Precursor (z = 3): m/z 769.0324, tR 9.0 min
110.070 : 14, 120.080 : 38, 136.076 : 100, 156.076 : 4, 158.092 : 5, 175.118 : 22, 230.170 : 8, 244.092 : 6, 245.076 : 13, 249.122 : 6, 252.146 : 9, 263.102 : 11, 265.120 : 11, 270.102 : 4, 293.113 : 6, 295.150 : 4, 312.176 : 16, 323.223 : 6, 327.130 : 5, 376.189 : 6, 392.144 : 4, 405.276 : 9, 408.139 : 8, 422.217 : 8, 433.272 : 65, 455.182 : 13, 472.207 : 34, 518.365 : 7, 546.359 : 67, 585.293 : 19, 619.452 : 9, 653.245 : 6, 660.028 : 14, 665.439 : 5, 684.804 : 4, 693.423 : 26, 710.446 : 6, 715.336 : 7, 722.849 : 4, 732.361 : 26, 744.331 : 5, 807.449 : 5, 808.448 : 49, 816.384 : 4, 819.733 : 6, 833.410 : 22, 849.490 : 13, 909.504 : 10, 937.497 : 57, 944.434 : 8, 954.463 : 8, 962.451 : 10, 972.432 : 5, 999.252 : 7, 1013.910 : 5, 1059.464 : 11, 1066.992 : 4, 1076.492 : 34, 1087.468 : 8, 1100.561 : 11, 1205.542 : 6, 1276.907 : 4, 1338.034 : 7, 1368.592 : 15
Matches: {"[TMTpro]-QIFDEYENETFLC[Carbamidomethyl]HR": "confident, 99%"}
Modifications: a TMTpro tag on the N-terminus and carbamidomethylation on C13; Formula: C96[13C]7H150N24[15N]2O32S; Monoisotopic mass: 2304.0806 Da; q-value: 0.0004; Source protein: MOB-like protein phocein (MOB4, Q9Y3A3); Precursor neutral mass: 2304.075 Da
What each peak is: 110.070 (immonium H), 120.080 (immonium F), 136.076 (immonium Y), 158.092 (y1-17), 175.118 (y1), 244.092 (internal-EN), 245.076 (internal-DE), 249.122 (internal-TF), 263.102 (internal-FD), 265.120 (internal-EY-28), 293.113 (internal-EY), 295.150 (y2-17), 312.176 (y2), 376.189 (internal-IFD), 392.144 (internal-FDE), 405.276 (a1), 408.139 (internal-DEY), 433.272 (b1), 455.182 (y3-17), 472.207 (y3), 518.365 (a2), 546.359 (b2), 585.293 (y4), 665.439 (a3), 684.804 (y10^2), 693.423 (b3), 715.336 (y5-17), 732.361 (y5), 808.448 (b4), 816.384 (y6-17), 833.410 (y6), 909.504 (a5), 937.497 (b5), 944.434 (y7-18), 962.451 (y7), 1059.464 (y8-17), 1076.492 (y8), 1100.561 (b6), 1205.542 (y9), 1368.592 (y10)

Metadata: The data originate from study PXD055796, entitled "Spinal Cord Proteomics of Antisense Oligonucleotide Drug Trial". The sample was taken from Homo sapiens. Sample details: run type: fraction series; material: spinal cord tissue; extract: high-pH reversed-phase peptide fraction; fraction: 57. Proteins were proteolysed with trypsin. Instrument: Orbitrap Astral; fragmentation: HCD.